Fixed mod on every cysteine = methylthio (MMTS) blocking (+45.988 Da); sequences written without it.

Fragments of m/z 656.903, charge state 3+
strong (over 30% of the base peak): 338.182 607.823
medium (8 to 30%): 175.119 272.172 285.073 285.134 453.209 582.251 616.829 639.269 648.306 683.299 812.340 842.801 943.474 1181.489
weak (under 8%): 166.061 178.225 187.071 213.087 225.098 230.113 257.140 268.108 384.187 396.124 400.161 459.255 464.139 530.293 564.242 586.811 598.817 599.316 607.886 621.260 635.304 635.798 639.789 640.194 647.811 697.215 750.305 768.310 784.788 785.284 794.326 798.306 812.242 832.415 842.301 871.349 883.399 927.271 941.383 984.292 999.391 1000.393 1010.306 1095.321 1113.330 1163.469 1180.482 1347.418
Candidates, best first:
1. FHDSEGDDTEETEDYR, carrying an aluminium ion in place of three protons (+23.958 Da) at an undetermined site (prob. 0.90)
Protein: Bcl-2-associated transcription factor 1 (Bclaf1, Q8K019)
Species: Mus musculus
What each peak is: 175.119 -> y1 +R | 338.182 -> y2 +Y | 453.209 -> y3 +D | 582.251 -> y4 +E | 683.299 -> y5 +T | 812.340 -> y6 +E | 941.383 -> y7 +E | 285.134 -> b2 +FH | 400.161 -> b3 +D | 640.194 -> b5 +SE(+23.96) | 697.215 -> b6 +G | 812.242 -> b7 +D | 927.271 -> b8 +D | 464.139 -> b8++ | 564.242 -> y4-H2O | 794.326 -> y6-H2O | 1010.306 -> b9-H2O | 257.140 -> a2

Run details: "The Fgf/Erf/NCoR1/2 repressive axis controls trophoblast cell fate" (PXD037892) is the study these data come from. The sample was obtained from Mus musculus. Conditions of this sample: strain: TSGFP trophoblast stem cell line; material: trophoblast stem cells; genotype: Tbl1x-3xFlag overexpression; treatment: PD0325901; dose: 3 µM; extract: anti-FLAG co-immunoprecipitation of nuclear extract, on-bead digest; method: Orbitrap Fusion Lumos. Digestion protease: trypsin. The peptide ions were fragmented by HCD.